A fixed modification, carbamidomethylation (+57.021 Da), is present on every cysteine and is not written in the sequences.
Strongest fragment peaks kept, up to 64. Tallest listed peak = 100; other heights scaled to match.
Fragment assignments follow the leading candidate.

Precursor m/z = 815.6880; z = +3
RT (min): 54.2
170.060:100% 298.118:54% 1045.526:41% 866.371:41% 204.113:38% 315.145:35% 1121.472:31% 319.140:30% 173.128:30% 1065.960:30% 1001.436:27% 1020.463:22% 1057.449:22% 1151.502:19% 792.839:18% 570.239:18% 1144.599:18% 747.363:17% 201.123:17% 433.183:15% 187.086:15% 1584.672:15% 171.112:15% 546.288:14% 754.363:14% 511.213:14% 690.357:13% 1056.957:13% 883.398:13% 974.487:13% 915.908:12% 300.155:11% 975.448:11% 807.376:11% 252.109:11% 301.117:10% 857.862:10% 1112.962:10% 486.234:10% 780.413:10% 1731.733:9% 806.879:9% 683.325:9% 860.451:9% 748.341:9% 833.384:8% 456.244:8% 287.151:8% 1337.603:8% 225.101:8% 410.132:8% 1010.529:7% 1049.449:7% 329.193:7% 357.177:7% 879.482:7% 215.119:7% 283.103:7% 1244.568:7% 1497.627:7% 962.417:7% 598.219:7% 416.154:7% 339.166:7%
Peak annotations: 252.109 is internal HN | 287.151 is a2 | 298.118 is b2-NH3 | 315.145 is b2 | 319.140 is y2 | 416.154 is y3-NH3 | 433.183 is y3 | 570.239 is y4 | 598.219 is b5-NH3 | 683.325 is y5 | 754.363 is y6 | 792.839 is y13++ | 857.862 is y14-NH3++ | 866.371 is y14++ | 883.398 is y7 | 915.908 is y15++ | 1001.436 is y17++ | 1020.463 is y8 | 1056.957 is y18-H2O++ | 1057.449 is y18-NH3++ | 1065.960 is y18++ | 1121.472 is y19-NH3++ | 1151.502 is y9 | 1337.603 is y11 | 1497.627 is y12 | 1584.672 is y13 | 1731.733 is y14
Top candidate: WQQ[Deamidated]GNVFSCSVMHEALHNHY
Estimated confidence: 95%
Alternative assignments: none found
Precursor error: -0.2 ppm
Matched intensity: 48%
Cleavages seen: 15 of 19
Precursor neutral mass: 2444.042 Da

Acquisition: Sample origin: Homo sapiens. Serum IgG affinity-purified on desmoglein (Dsg1/Dsg3); bound and unbound fractions, heavy chains analysed, digested and run by LC-MS/MS on a Q Exactive Plus. Sample conditions: material: serum antibodies; clinical group: pemphigus; extract: desmoglein affinity column unbound fraction; method: LC-MS/MS, Q Exactive Plus. The fragmentation method was HCD.